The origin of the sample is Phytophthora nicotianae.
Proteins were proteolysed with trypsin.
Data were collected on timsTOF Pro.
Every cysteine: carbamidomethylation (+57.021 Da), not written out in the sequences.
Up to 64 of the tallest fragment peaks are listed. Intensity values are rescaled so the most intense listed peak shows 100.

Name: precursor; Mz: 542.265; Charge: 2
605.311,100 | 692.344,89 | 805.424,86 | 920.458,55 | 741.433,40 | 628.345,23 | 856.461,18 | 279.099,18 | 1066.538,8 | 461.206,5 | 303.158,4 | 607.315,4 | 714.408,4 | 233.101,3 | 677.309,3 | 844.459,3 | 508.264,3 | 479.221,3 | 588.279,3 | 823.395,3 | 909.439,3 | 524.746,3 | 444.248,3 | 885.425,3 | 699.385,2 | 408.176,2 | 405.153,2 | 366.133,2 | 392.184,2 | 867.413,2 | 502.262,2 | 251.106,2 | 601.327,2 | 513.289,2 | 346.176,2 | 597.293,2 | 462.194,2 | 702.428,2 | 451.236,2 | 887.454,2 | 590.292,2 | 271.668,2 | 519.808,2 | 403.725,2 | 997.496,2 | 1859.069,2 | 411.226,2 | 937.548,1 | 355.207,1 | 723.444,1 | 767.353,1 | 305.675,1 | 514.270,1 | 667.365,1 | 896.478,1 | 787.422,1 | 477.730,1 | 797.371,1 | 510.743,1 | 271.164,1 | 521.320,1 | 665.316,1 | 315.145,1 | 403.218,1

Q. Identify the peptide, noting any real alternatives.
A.
- YDLSPM[Oxidation]SVR (0.99)

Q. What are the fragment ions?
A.
- y5, 605.31
- y5++, 303.16
- y6, 692.34
- y7, 805.42
- y7++, 403.22
- y8, 920.46
- b2, 279.10
- b3, 392.18
- b4, 479.22
- y5-NH3, 588.28
- y6-CH4SO, 628.35
- y7-CH4SO, 741.43
- y7-H2O, 787.42
- y8-CH4SO, 856.46
- b4-H2O, 461.21
- a2, 251.11